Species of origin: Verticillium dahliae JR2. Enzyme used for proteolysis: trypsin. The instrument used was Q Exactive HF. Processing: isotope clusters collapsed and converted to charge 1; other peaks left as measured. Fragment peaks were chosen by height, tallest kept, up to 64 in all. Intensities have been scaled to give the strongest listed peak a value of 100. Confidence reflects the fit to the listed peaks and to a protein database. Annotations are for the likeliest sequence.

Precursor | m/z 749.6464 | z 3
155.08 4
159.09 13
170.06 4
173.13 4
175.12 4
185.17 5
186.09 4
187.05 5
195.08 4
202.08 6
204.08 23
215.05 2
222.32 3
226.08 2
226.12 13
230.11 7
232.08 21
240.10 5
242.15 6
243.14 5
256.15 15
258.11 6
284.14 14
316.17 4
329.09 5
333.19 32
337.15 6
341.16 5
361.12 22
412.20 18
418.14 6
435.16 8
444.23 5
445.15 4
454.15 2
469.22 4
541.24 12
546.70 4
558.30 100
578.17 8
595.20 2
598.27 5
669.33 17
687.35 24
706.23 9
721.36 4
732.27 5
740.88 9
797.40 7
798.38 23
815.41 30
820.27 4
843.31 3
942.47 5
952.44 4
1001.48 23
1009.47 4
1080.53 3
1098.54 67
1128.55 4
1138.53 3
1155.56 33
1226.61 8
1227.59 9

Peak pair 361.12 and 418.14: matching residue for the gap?
It works out to 57.02, which fits glycine (G) (residue mass 57.02).

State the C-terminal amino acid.
Lysine (K).

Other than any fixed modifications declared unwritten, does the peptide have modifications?
Yes, specifically carbamidomethylation on C1 and carbamidomethylation on C5.

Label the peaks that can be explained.
155.08: int GP | 159.09: imm. W | 186.09: int NA | 202.08: int NS | 204.08: a2 | 226.12: int PQ | 230.11: int QE-CO | 232.08: b2 | 240.10: int QE-H2O | 256.15: int PW-CO | 258.11: int QE | 284.14: int PW | 316.17: y2-NH3 | 333.19: y2 | 341.16: int GPW | 361.12: b3 | 412.20: int PWQ | 418.14: b4 | 444.23: y3-NH3 | 469.22: int GPWQ | 541.24: int PWQE | 558.30: y4 | 578.17: b5 | 669.33: y5-H2O | 687.35: y5 | 706.23: b6 | 797.40: y6-H2O | 798.38: y6-NH3 | 815.41: y6 | 820.27: b7 | 1001.48: y7 | 1080.53: y8-H2O | 1098.54: y8 | 1138.53: y9-NH3 | 1155.56: y9 | 1226.61: y10

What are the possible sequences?
C(cam)AEGC(cam)QNSNAGPWQEPQWK
Confidence in the match: high, 99%

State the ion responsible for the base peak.
You are looking at y4 at m/z 558.30, which corresponds to the last 4 residues (PQWK), charge 1+.

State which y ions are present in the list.
y2, y4, y5, y6, y7, y8, y9 and y10.

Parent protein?
CRAL-TRIO domain-containing protein (VDGE_00859, A0A444S9D8), residues 281 to 299 (other genes whose proteins hold it: 1).